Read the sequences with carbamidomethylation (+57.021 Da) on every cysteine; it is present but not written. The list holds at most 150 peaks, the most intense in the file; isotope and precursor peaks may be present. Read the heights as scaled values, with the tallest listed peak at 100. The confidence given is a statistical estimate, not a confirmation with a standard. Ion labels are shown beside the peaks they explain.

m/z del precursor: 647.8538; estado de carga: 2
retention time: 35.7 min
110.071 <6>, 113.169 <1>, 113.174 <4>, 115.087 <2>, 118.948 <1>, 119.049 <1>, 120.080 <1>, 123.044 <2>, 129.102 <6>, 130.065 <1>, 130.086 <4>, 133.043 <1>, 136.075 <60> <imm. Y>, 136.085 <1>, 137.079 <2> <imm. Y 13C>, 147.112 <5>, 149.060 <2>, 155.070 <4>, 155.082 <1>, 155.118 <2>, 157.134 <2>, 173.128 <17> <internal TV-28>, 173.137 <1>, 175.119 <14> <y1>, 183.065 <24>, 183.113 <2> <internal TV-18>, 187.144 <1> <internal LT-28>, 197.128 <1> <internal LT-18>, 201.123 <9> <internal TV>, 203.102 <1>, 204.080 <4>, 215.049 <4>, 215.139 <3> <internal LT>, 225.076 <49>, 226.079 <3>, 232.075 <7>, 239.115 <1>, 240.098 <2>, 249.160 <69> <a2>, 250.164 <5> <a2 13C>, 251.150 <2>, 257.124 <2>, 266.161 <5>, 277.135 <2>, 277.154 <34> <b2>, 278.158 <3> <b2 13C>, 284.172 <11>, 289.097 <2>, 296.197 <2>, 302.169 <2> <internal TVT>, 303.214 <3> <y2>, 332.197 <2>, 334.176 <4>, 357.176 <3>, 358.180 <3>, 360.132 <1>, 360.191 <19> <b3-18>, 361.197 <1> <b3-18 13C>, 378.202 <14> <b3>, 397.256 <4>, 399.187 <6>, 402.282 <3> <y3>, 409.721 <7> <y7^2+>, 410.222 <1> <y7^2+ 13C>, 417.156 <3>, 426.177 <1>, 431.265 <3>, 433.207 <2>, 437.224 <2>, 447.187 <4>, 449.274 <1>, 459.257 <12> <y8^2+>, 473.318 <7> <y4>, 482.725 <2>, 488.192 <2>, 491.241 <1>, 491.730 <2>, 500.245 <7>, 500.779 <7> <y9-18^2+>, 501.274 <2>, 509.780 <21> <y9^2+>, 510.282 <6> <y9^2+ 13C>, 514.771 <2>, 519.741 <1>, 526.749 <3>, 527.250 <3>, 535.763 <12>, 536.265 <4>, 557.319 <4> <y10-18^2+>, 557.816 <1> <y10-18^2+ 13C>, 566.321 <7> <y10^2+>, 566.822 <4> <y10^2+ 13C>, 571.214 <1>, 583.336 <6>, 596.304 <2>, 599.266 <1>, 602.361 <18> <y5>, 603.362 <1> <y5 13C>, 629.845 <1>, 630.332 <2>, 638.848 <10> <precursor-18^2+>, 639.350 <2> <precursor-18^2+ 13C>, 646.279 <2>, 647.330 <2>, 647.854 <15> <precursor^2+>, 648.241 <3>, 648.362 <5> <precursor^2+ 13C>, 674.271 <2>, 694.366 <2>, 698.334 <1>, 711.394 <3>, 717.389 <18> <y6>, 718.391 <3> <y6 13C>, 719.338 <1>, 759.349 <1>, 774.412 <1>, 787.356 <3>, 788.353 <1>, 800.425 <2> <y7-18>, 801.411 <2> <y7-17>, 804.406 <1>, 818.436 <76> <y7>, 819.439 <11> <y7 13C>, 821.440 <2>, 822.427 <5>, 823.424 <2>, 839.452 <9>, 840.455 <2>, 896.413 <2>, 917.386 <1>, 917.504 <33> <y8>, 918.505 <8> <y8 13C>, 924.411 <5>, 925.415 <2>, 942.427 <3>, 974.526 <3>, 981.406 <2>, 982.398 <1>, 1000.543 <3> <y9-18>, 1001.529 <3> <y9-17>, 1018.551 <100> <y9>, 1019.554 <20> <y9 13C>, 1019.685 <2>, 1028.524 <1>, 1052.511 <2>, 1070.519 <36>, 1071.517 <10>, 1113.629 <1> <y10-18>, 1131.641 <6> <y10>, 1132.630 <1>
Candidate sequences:
#1 YLTVTDEAVKR | secure, 99%
Modifications: none | Elemental formula: C57H95N15O19 | Error: +0.1 ppm | Share of listed intensity explained: 64% | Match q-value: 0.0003

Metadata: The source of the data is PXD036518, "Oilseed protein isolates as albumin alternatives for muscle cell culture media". Experimental condition: organism: Brassica napus; material: rapeseed protein isolate; extract: alkaline extraction, acid precipitation, soluble at pH 7.2, ultrafiltration 3 kDa. The proteins were cleaved with trypsin. How were the spectra acquired? On Orbitrap Exploris 480, using HCD.